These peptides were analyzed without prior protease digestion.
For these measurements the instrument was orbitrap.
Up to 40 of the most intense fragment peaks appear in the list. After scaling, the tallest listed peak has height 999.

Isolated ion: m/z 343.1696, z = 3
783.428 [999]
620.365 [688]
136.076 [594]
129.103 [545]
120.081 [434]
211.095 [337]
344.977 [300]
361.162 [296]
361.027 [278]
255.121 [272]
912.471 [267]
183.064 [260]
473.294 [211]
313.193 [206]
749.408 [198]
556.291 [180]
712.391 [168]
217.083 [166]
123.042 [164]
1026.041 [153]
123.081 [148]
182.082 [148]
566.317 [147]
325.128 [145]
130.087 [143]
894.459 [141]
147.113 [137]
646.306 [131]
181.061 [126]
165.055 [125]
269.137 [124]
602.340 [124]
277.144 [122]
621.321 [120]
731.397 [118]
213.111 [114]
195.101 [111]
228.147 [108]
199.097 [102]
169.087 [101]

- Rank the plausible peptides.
  DEARARFY
Estimated confidence: 0.99
Competing matches: none in contention

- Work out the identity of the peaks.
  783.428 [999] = y_6
620.365 [688] = ?
136.076 [594] = immonium Y
129.103 [545] = ?
120.081 [434] = immonium F
211.095 [337] = ?
344.977 [300] = ?
361.162 [296] = ?
361.027 [278] = ?
255.121 [272] = ?
912.471 [267] = y_7
183.064 [260] = ?
473.294 [211] = ?
313.193 [206] = ?
749.408 [198] = ?
556.291 [180] = y_4
712.391 [168] = y_5
217.083 [166] = a_2
123.042 [164] = ?
1026.041 [153] = ?
123.081 [148] = ?
182.082 [148] = y_1
566.317 [147] = ?
325.128 [145] = ?
130.087 [143] = ?
894.459 [141] = y_7-H2O
147.113 [137] = ?
646.306 [131] = ?
181.061 [126] = ?
165.055 [125] = ?
269.137 [124] = ?
602.340 [124] = ?
277.144 [122] = ?
621.321 [120] = ?
731.397 [118] = ?
213.111 [114] = ?
195.101 [111] = ?
228.147 [108] = ?
199.097 [102] = ?
169.087 [101] = ?